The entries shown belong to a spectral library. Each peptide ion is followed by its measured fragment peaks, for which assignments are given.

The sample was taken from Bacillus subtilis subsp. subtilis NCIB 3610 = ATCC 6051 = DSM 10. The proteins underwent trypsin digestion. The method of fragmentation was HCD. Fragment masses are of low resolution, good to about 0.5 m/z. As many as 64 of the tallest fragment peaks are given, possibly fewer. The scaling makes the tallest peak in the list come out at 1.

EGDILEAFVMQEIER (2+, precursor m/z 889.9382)
#1 mz[201.1] = 0.14
#2 mz[215.2] = 0.09
#3 mz[227.2] = 0.13
#4 mz[229.1] = 0.09
#5 mz[243.1] = 0.29
#6 mz[258.1] = 0.07
#7 mz[284.1] = 0.50 <b3-18>
#8 mz[285.1] = 0.10
#9 mz[286.1] = 0.16 <y2-18>
#10 mz[302.1] = 0.83 <b3>
#11 mz[303.0] = 0.19
#12 mz[304.1] = 0.14 <y2>
#13 mz[314.2] = 0.19
#14 mz[357.1] = 0.07
#15 mz[368.5] = 0.07
#16 mz[369.2] = 0.61
#17 mz[370.2] = 0.32
#18 mz[371.1] = 0.14
#19 mz[387.2] = 0.46 <a4>
#20 mz[388.1] = 0.16
#21 mz[389.1] = 0.08
#22 mz[397.2] = 0.31 <b4-18>
#23 mz[398.2] = 0.11 <b4-18 isotope>
#24 mz[399.2] = 0.10
#25 mz[413.1] = 0.07
#26 mz[415.2] = 0.37 <b4>
#27 mz[416.2] = 0.16
#28 mz[417.2] = 0.15 <y3>
#29 mz[482.1] = 0.07
#30 mz[483.2] = 0.13
#31 mz[484.2] = 0.09
#32 mz[500.2] = 0.17 <a5>
#33 mz[501.1] = 0.10
#34 mz[502.2] = 0.07
#35 mz[510.1] = 0.19 <b5-18>
#36 mz[511.2] = 0.09 <b5-18 isotope>
#37 mz[528.2] = 0.17 <b5>
#38 mz[529.2] = 0.12
#39 mz[544.2] = 0.12
#40 mz[545.4] = 0.08
#41 mz[546.3] = 0.14 <y4>
#42 mz[547.4] = 0.08
#43 mz[599.2] = 0.07
#44 mz[615.3] = 0.09
#45 mz[639.2] = 0.08 <b6-18>
#46 mz[640.2] = 0.07
#47 mz[657.3] = 0.15 <b6>
#48 mz[658.3] = 0.09
#49 mz[674.3] = 0.26 <y5>
#50 mz[675.3] = 0.14 <y5 isotope>
#51 mz[710.3] = 0.07 <b7-18>
#52 mz[728.3] = 0.13 <b7>
#53 mz[805.3] = 0.49 <y6>
#54 mz[806.3] = 0.46
#55 mz[807.4] = 0.15
#56 mz[904.4] = 0.42 <y7>
#57 mz[905.4] = 0.41
#58 mz[906.5] = 0.13
#59 mz[1051.4] = 0.52 <y8>
#60 mz[1052.5] = 0.83
#61 mz[1053.6] = 0.20
#62 mz[1122.5] = 0.53 <y9>
#63 mz[1123.6] = 1.00
#64 mz[1124.7] = 0.23
ID confidence: 99%